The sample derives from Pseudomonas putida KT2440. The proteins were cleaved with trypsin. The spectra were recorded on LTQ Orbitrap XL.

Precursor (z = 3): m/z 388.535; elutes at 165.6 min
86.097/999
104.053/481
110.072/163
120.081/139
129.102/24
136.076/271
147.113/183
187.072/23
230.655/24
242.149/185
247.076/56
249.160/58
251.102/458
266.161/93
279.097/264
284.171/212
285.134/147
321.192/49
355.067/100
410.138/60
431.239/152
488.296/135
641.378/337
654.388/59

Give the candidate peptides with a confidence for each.
  MDYLPLFHK: 99%

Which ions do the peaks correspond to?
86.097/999 imm. L/I
104.053/481 imm. M
110.072/163 imm. H
120.081/139 imm. F
129.102/24 y1-H2O
136.076/271 imm. Y
147.113/183 y1
187.072/23 ?
230.655/24 ?
242.149/185 ?
247.076/56 b2
249.160/58 ?
251.102/458 int DY-CO
266.161/93 y2-H2O
279.097/264 int DY
284.171/212 y2
285.134/147 int FH
321.192/49 y5++
355.067/100 ?
410.138/60 b3
431.239/152 y3
488.296/135 ?
641.378/337 y5
654.388/59 ?

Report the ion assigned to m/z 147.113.
At m/z 147.113 the ion is y1, which denotes the last residue (K), charge 1+.

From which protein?
Siroheme synthase (cysG, Q88FT3), residues 1 to 9.

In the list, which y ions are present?
y1, y2, y3 and y5.